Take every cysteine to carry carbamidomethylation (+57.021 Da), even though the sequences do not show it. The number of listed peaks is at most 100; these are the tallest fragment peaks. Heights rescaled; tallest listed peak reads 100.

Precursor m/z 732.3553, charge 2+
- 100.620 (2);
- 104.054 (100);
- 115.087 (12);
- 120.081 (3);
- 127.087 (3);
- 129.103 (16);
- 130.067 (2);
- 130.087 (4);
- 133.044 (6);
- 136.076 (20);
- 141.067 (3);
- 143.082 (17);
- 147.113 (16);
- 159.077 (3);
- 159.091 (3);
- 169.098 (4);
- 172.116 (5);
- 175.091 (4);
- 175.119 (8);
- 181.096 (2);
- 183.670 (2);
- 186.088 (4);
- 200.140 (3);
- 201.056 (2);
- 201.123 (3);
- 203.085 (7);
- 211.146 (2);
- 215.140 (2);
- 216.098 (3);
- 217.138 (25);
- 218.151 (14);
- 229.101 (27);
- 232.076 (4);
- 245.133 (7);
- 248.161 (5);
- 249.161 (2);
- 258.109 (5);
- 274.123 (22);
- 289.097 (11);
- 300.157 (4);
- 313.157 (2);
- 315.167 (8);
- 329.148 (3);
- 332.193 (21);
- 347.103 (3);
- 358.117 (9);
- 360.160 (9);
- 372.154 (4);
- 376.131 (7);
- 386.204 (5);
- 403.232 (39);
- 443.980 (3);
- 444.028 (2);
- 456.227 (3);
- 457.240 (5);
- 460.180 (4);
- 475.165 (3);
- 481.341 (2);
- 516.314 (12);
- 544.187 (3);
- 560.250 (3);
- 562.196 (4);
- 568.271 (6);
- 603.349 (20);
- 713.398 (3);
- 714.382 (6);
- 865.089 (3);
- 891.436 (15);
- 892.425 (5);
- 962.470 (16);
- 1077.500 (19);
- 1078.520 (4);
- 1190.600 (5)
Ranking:
  AAMLDACQSIANAK (99%)
Modified residues: only the fixed ones
Chemical formula: C59H102N18O21S2
Calculated mass: 1462.6908 Da
Matched intensity: 75%
Bonds covered: 11 of 13
Protein: HEAT repeat domain-containing protein (HMPREF9195_00578, A0AA87NP07)
Fragment ions:
immonium M	104.054
a2	115.087
y1-H2O	129.103
y1-NH3	130.087
immonium C(cam)	133.044
b2	143.082
y1	147.113
int. AM-CO	175.091
int. AN	186.088
y2-H2O	200.140
y2-NH3	201.123
int. AM	203.085
int. QS	216.098
int. ML-CO	217.138
y2	218.151
int. AC	232.076
int. ML	245.133
b3	274.123
int. CQ	289.097
int. LDA	300.157
y3-NH3	315.167
y3	332.193
int. DAC	347.103
int. CQS-H2O	358.117
int. MLD	360.160
int. CQS	376.131
y4-NH3	386.204
y4	403.232
int. DACQ	475.165
y5	516.314
y6	603.349
y7-H2O	713.398
y7-NH3	714.382
y8	891.436
y9	962.470
y10	1077.500
y11	1190.600

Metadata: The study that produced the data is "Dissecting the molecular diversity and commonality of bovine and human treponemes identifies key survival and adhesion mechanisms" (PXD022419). Conditions of this sample: material: cell pellet. Proteolysis: trypsin. MS used: Q Exactive.